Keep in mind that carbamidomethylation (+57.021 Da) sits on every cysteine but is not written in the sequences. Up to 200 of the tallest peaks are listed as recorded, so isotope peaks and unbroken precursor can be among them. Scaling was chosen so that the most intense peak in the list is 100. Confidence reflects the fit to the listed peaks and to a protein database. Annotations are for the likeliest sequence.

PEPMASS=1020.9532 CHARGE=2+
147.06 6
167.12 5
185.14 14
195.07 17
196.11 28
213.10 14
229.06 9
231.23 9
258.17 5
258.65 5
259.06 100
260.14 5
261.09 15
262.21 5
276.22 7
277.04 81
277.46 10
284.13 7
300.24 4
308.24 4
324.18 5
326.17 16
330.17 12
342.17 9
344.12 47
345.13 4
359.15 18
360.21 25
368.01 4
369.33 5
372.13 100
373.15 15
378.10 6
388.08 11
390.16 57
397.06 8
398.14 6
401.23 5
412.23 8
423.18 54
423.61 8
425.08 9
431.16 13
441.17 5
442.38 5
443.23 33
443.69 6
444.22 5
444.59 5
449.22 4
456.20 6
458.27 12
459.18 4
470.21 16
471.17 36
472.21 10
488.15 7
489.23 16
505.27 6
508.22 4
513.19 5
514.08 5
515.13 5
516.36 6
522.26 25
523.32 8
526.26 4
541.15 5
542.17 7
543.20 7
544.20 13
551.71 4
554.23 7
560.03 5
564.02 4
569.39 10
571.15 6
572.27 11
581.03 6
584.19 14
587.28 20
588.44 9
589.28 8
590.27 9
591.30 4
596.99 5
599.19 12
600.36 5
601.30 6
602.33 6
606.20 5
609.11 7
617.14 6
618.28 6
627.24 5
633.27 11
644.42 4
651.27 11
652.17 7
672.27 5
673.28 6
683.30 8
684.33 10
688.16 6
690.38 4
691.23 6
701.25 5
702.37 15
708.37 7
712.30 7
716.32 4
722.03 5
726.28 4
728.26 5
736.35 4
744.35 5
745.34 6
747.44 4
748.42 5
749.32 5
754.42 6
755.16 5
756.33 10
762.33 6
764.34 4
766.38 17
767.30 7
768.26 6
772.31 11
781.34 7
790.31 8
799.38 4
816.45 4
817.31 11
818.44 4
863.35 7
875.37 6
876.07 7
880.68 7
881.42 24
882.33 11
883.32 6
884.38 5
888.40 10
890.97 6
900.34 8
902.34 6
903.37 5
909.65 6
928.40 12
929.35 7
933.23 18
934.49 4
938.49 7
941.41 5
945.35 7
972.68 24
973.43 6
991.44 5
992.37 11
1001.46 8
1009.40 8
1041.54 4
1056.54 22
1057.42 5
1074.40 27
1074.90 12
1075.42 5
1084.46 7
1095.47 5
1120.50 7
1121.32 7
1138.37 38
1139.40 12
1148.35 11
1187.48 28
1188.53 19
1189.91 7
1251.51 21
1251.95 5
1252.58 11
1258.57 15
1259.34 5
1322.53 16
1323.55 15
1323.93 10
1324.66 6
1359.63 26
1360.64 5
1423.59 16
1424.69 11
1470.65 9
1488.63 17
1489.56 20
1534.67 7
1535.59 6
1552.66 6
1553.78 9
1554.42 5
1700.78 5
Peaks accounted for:
147.06 y1 +K
276.22 y2 +E
423.18 y3 +M(+15.99)
522.26 y4 +V
651.27 y5 +E
766.38 y6 +D
881.42 y7 +D
1009.40 y8 +Q
1138.37 y9 +E
1251.51 y10 +I
1322.53 y11 +A
1423.59 y12 +T
1552.66 y13 +E
277.04 b2 +EM(+15.99)
390.16 b3 +L
489.23 b4 +V
618.28 b5 +E
790.31 b7 +TA
258.17 y2-H2O
633.27 y5-H2O
863.35 y7-H2O
991.44 y8-H2O
992.37 y8-NH3
1120.50 y9-H2O
1534.67 y13-H2O
259.06 b2-H2O
372.13 b3-H2O
471.17 b4-H2O
701.25 b6-H2O
772.31 b7-H2O
1258.57 b11-NH3
590.27 a5
691.23 a6
762.33 a7
373.15 b3-H2O iso1
472.21 b4-H2O iso1
523.32 y4 iso1
767.30 y6 iso1
882.33 y7 iso1
1139.40 y9 iso1
1323.55 y11 iso1
1424.69 y12 iso1
Hits: {"EM(+15.99)LVETAIEQDDEVM(+15.99)EK": 0.99}
Formula: C83H137N19O36S2 | Intensity explained: 38% | Bonds covered: 15 of 16 | From protein: Elongation factor G 2 (fusA2, Q10W80) | Neutral mass: 2039.892 Da

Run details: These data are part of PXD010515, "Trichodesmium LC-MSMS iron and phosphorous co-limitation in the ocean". Taxonomy: Trichodesmium erythraeum IMS101. Experimental condition: strain: IMS101. Digestion enzyme: trypsin. The experiment used Orbitrap Fusion as its mass spectrometer. Low-resolution MS/MS; allow 0.5 m/z on fragment masses.